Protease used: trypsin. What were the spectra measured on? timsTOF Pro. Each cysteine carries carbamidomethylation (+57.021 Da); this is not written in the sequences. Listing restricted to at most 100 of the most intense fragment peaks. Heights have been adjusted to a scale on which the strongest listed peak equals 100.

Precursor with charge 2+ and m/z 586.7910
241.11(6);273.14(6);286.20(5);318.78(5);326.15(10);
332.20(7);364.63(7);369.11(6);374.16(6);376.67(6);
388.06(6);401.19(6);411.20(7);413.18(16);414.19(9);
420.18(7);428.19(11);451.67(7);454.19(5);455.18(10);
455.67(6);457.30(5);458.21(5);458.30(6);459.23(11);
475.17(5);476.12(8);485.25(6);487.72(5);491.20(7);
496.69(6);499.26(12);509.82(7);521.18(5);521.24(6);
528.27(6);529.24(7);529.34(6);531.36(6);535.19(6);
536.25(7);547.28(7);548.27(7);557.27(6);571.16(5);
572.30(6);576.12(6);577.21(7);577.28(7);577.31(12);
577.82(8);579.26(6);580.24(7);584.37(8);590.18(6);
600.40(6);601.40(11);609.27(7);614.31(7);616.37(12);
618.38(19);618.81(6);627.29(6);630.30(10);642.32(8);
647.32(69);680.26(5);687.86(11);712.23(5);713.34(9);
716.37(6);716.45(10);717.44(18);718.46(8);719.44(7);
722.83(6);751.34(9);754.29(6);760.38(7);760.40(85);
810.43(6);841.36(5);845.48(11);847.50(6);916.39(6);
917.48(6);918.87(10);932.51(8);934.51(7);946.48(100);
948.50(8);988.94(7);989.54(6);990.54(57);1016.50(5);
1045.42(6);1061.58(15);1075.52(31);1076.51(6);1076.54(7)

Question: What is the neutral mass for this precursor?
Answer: Multiplying (m/z − 1.00728) by 2 gives a neutral mass of 1171.567 Da.

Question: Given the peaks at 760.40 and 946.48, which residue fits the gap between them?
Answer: Gap: 186.08 | Match: tryptophan (W) | Residue mass: 186.08

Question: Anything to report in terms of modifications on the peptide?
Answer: No modifications to list.

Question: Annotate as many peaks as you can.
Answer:
  946.48 y7
  760.40 y6
  647.32 y5
  1075.52 y8
  413.18 b3

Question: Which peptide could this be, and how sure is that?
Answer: PEWITQGWR
Conf.: firm, 98%

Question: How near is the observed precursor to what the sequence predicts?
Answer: Theoretical m/z = 586.7960, thus error = -8.5 ppm.

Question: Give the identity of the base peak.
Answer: The signal at m/z 946.48 corresponds to y7, namely the last 7 residues (WITQGWR), charge 1+.